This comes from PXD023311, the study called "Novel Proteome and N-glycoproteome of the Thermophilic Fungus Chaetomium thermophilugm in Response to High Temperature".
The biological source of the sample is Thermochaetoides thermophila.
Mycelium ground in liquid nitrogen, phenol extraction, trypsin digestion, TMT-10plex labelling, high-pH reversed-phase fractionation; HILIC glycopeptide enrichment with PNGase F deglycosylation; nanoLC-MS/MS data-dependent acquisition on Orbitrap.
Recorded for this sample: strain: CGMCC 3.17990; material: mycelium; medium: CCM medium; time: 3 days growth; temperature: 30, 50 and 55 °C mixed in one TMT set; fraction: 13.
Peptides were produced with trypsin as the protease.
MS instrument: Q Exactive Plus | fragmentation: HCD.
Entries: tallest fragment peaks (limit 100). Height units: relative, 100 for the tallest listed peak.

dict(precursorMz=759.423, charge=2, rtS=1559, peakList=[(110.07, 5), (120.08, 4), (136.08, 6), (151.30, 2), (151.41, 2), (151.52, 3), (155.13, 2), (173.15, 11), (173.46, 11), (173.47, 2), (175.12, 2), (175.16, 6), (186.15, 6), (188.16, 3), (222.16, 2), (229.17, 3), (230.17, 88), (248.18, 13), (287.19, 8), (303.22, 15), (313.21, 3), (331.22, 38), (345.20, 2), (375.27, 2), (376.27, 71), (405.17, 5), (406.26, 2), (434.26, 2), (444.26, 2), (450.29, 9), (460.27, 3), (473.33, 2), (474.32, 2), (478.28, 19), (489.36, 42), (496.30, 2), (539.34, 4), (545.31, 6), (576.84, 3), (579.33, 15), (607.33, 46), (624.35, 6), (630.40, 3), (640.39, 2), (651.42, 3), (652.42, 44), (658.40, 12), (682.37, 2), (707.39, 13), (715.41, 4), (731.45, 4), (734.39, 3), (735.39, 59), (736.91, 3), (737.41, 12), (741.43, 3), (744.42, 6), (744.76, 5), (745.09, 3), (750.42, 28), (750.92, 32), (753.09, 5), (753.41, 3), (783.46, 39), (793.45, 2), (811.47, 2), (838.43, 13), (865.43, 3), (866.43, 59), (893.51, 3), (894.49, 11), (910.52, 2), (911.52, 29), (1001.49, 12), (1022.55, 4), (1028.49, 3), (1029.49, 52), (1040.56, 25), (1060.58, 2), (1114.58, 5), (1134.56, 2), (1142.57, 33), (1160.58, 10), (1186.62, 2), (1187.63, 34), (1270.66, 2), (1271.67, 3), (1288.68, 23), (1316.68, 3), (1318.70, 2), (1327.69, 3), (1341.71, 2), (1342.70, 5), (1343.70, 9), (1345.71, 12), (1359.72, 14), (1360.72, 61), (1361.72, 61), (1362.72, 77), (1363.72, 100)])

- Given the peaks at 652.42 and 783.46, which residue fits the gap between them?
  They sit 131.04 apart, and that matches methionine (M) (residue mass 131.04).

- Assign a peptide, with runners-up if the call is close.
  (+229.16)-TFEQMYLK(+229.16) [0.99]

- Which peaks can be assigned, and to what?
  120.08 [F immonium] | 136.08 [Y immonium] | 230.17 [cleaved tag] | 303.22 [a1] | 331.22 [b1] | 376.27 [y1] | 405.17 [int(FEQ)] | 450.29 [a2] | 460.27 [b2-H2O] | 478.28 [b2] | 489.36 [y2] | 579.33 [a3] | 607.33 [b3] | 652.42 [y3] | 707.39 [a4] | 735.39 [b4] | 750.42 [prec-H2O++] | 750.92 [prec-NH3++] | 783.46 [y4] | 838.43 [a5] | 866.43 [b5] | 894.49 [y5-NH3] | 911.52 [y5] | 1001.49 [a6] | 1022.55 [y6-H2O] | 1029.49 [b6] | 1040.56 [y6] | 1114.58 [a7] | 1142.57 [b7] | 1187.63 [y7]

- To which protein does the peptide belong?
  Succinyl-CoA:3-ketoacid-coenzyme A transferase (CTHT_0017510, G0S2K1, Chaetomium thermophilum), residues 121 to 128.

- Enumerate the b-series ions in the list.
  b1, b2, b3, b4, b5, b6 and b7.

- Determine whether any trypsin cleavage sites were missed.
  Zero missed sites.